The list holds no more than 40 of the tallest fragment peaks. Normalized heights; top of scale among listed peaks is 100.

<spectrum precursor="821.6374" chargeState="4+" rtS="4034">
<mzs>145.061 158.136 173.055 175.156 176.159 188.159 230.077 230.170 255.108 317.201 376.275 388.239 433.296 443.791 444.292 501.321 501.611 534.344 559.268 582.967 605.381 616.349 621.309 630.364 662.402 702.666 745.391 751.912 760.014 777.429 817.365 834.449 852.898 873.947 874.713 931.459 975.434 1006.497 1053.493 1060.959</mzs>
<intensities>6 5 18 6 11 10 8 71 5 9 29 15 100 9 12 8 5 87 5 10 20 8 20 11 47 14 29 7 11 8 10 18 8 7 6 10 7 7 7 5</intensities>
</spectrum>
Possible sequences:
1. (+229.16)-SALEDK(+229.16)ERDEDDEDGDGDGDGATGK(+229.16) (confident, 99%)
Modifications: a TMT 6/10/11-plex tag on the N-terminus, a TMT 6/10/11-plex tag on K6 and a TMT 6/10/11-plex tag on K25
Elemental formula: C123[13C]12H214N33[15N]3O58
Monoisotopic mass: 3282.5216 Da
Backbone bonds with an ion: 18 of 24
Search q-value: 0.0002
Peak labels:
y1: 376.28
y2: 433.30
y3: 534.34
y4: 605.38
y5: 662.40
y6: 777.43
y7: 834.45
y9: 1006.50
b1: 317.20
b2: 388.24
b3: 501.32
b4: 630.36
b5: 745.39
b7++: 616.35
b9++: 751.91
b9+++: 501.61
b11++: 873.95
b11+++: 582.97
b12++: 931.46
b12+++: 621.31
b14++: 1053.49
b14+++: 702.67
b16+++: 760.01
b18+++: 817.37
b20+++: 874.71
internal DG-CO: 145.06
internal DG: 173.06
internal GDG: 230.08
cleaved tag: 230.17

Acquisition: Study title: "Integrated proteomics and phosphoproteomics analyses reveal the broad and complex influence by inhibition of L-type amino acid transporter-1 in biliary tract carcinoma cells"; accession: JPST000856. This sample is of Homo sapiens origin. Sample conditions: strain: KKU-100; material: biliary tract cancer cells; extract: whole proteome. The digesting enzyme was trypsin. Instrument = Q Exactive.